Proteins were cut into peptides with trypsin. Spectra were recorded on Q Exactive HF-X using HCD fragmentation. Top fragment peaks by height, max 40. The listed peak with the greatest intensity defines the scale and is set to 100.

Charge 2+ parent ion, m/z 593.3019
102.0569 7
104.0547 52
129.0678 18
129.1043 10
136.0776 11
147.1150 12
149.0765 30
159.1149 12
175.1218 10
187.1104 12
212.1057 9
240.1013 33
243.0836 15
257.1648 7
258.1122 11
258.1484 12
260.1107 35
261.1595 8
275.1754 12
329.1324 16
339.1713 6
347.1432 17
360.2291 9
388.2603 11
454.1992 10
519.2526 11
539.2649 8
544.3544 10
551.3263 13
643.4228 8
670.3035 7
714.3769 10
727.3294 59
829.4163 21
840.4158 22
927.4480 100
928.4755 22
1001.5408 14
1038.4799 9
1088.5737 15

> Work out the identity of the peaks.
147.12	y1
275.18	y2
388.26	y3
551.33	y4
829.42	y6
258.11	b2
129.10	y1-H2O
257.16	y2-H2O
258.15	y2-NH3
240.10	b2-H2O
339.17	b3-H2O
454.20	b4-H2O
102.06	a1
136.08	imm(Y)

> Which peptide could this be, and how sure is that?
{"EQVDYYIQK": "confident"}

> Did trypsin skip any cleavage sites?
Missed sites: 0.

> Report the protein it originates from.
Crp/Fnr family transcriptional regulator (CNY62_03415, A0A1D2L2V5, Brochothrix thermosphacta), residues 20 to 28; the same sequence is also encoded elsewhere (other genes: 1).

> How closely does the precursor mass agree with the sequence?
Since the calculated m/z is 593.2930, the error works out to +15.1 ppm.

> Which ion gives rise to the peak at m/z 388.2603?
The ion at m/z 388.2603 is y3, corresponding to the last 3 residues (IQK), charge 1+.